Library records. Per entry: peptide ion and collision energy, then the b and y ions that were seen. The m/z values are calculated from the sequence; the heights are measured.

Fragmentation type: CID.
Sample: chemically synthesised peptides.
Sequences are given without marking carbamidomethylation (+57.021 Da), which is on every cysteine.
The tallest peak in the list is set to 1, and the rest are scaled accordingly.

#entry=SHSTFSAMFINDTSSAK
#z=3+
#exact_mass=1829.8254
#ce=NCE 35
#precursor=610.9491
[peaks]
218.150(0.020) "y2",
304.648(0.030) "y6²⁺",
305.182(0.100) "y3",
312.130(0.020) "b3",
359.661(0.020) "b7²⁺",
361.669(0.020) "y7²⁺",
392.214(0.110) "y4",
413.178(0.020) "b4",
418.211(0.170) "y8²⁺",
425.182(0.180) "b8²⁺",
491.746(0.370) "y9²⁺",
493.262(0.180) "y5",
498.716(0.460) "b9²⁺",
555.258(0.850) "b10²⁺",
557.266(0.220) "y10²⁺",
560.246(0.050) "b5",
592.784(0.190) "y11²⁺",
647.278(0.020) "b6",
669.793(0.150) "b12²⁺",
709.835(0.010) "y13²⁺",
718.315(0.230) "b7",
720.317(0.100) "b13²⁺",
722.332(1.000) "y7",
760.359(0.040) "y14²⁺",
763.833(0.260) "b14²⁺",
807.349(0.110) "b15²⁺",
835.416(0.460) "y8",
842.867(0.160) "b16²⁺",
849.356(0.430) "b8",
982.484(0.200) "y9",
996.424(0.300) "b9",
1109.508(0.030) "b10",
1113.525(0.020) "y10"
//

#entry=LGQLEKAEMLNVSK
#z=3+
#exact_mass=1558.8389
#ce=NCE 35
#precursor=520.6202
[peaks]
171.113(0.050) "b2",
234.145(0.030) "y2",
280.674(0.020) "y5²⁺",
299.171(0.140) "b3",
333.213(0.030) "y3",
346.194(0.060) "y6²⁺",
370.719(0.040) "b7²⁺",
410.715(0.010) "y7²⁺",
412.255(0.070) "b4",
435.240(0.110) "b8²⁺",
446.234(0.020) "y8²⁺",
447.256(0.170) "y4",
500.760(0.100) "b9²⁺",
510.281(0.110) "y9²⁺",
541.298(0.050) "b5",
557.302(0.050) "b10²⁺",
560.340(0.210) "y5",
574.803(0.380) "y10²⁺",
614.324(0.030) "b11²⁺",
631.345(0.530) "y11²⁺",
663.858(0.040) "b12²⁺",
669.393(0.030) "b6",
691.381(0.250) "y6",
695.374(0.550) "y12²⁺",
707.374(0.050) "b13²⁺",
723.885(1.000) "y13²⁺",
740.430(0.040) "b7",
820.423(0.060) "y7",
869.473(0.060) "b8",
891.460(0.030) "y8",
1000.513(0.030) "b9"
//

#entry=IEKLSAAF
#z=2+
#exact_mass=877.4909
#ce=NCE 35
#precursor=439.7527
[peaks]
166.086(0.470) "y1",
237.123(0.120) "y2",
242.660(0.010) "b4²⁺",
243.134(0.370) "b2",
308.160(0.040) "y3",
357.213(0.110) "b7²⁺",
371.229(0.030) "b3",
395.193(0.070) "y4",
484.313(0.040) "b4",
508.277(0.060) "y5",
571.345(0.070) "b5",
636.372(1.000) "y6",
642.382(0.130) "b6",
713.419(0.690) "b7",
765.414(0.260) "y7"
//

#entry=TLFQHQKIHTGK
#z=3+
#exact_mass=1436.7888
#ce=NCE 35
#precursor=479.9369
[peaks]
215.139(0.120) "b2",
278.166(0.010) "y5²⁺",
305.182(0.020) "y3",
342.214(0.010) "y6²⁺",
362.207(0.010) "b3",
406.243(0.030) "y7²⁺",
442.241(0.040) "y4",
538.802(0.060) "y9²⁺",
555.325(0.040) "y5",
567.314(0.020) "b9²⁺",
612.336(1.000) "y10²⁺",
617.838(0.020) "b10²⁺",
627.325(0.020) "b5",
646.349(0.040) "b11²⁺",
668.878(0.080) "y11²⁺"
//

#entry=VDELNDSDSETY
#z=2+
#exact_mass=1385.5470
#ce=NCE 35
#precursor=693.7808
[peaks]
215.103(0.051) "b2",
283.129(0.538) "y2",
344.145(0.205) "b3",
412.171(0.128) "y3",
457.229(0.308) "b4",
499.203(0.282) "y4",
571.272(0.667) "b5",
614.230(0.333) "y5",
686.299(0.410) "b6",
701.262(0.026) "y6",
773.331(0.410) "b7",
816.289(0.667) "y7",
888.358(0.487) "b8",
930.332(0.590) "y8",
975.390(0.205) "b9",
1043.416(0.154) "y9",
1104.433(0.718) "b10",
1205.480(1.000) "b11"
//

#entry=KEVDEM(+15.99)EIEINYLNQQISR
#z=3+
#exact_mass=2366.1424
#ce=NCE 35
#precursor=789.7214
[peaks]
258.145(0.043) "b2",
262.151(0.217) "y2",
301.145(0.043) "b5²⁺",
316.180(0.065) "y5²⁺",
357.213(0.087) "b3",
373.201(0.065) "y6²⁺",
374.663(0.043) "b6²⁺",
375.235(0.217) "y3",
429.743(0.174) "y7²⁺",
439.184(0.043) "b7²⁺",
472.240(0.087) "b4",
495.726(0.043) "b8²⁺",
503.294(0.304) "y4",
511.275(0.130) "y8²⁺",
560.247(0.130) "b9²⁺",
568.296(0.152) "y9²⁺",
601.283(0.239) "b5",
616.789(0.174) "b10²⁺",
624.838(0.217) "y10²⁺",
631.352(0.217) "y5",
673.811(0.261) "b11²⁺",
689.360(0.174) "y11²⁺",
745.395(1.000) "y6",
748.318(0.152) "b6",
755.343(0.652) "b12²⁺",
810.423(0.065) "y13²⁺",
811.885(0.152) "b13²⁺",
858.479(0.413) "y7",
868.906(0.130) "b14²⁺",
877.361(0.130) "b7",
883.941(0.065) "y14²⁺",
932.935(0.196) "b15²⁺",
948.462(0.043) "y15²⁺",
990.445(0.239) "b8",
996.965(0.196) "b16²⁺",
1005.975(0.152) "y16²⁺",
1021.543(0.239) "y8",
1053.507(0.761) "b17²⁺",
1055.510(0.087) "y17²⁺",
1097.023(0.326) "b18²⁺",
1119.487(0.196) "b9",
1135.585(0.261) "y9",
1232.572(0.087) "b10",
1248.670(0.043) "y10",
1346.614(0.043) "b11",
1377.712(0.022) "y11",
1509.678(0.022) "b12"
//

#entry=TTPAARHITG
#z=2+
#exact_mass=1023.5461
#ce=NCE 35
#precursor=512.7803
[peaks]
203.103(0.030) "b2",
411.733(1.000) "y8²⁺",
424.741(0.110) "b8²⁺",
462.257(0.010) "y9²⁺",
475.264(0.050) "b9²⁺",
654.368(0.020) "y6",
735.390(0.010) "b7",
822.458(0.130) "y8",
848.474(0.010) "b8"
//

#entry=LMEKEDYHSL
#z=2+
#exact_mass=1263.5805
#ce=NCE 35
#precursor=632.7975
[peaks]
219.134(0.071) "y2",
245.132(0.200) "b2",
316.160(0.082) "b5²⁺",
356.193(0.188) "y3",
374.174(0.141) "b3",
382.167(0.035) "y6²⁺",
446.214(0.047) "y7²⁺",
455.205(0.047) "b7²⁺",
502.269(0.518) "b4",
510.735(0.294) "y8²⁺",
519.256(0.753) "y4",
523.734(0.824) "b8²⁺",
567.250(0.941) "b9²⁺",
576.255(0.624) "y9²⁺",
746.339(1.000) "b6",
763.326(0.235) "y6",
891.421(0.271) "y7",
909.402(0.235) "b7",
1020.463(0.329) "y8",
1046.461(0.153) "b8",
1151.504(0.024) "y9"
//

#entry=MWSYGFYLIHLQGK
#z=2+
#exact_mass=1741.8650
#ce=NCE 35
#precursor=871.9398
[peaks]
318.127(0.133) "b2",
332.193(0.157) "y3",
405.159(0.108) "b3",
445.277(0.217) "y4",
486.287(0.036) "y8²⁺",
559.821(0.012) "y9²⁺",
568.222(0.157) "b4",
582.336(0.699) "y5",
588.332(0.084) "y10²⁺",
625.244(0.096) "b5",
669.864(0.313) "y11²⁺",
695.420(0.458) "y6",
706.347(0.120) "b11²⁺",
713.380(1.000) "y12²⁺",
770.376(0.145) "b12²⁺",
772.312(0.169) "b6",
798.887(0.205) "b13²⁺",
806.420(0.458) "y13²⁺",
808.504(0.783) "y7",
935.376(0.096) "b7",
971.567(0.530) "y8",
1048.460(0.120) "b8",
1118.636(0.313) "y9",
1161.544(0.157) "b9",
1175.657(0.687) "y10",
1298.603(0.253) "b10",
1338.720(0.349) "y11",
1411.687(0.229) "b11",
1425.753(0.542) "y12",
1539.745(0.181) "b12",
1596.767(0.048) "b13",
1611.832(0.024) "y13"
//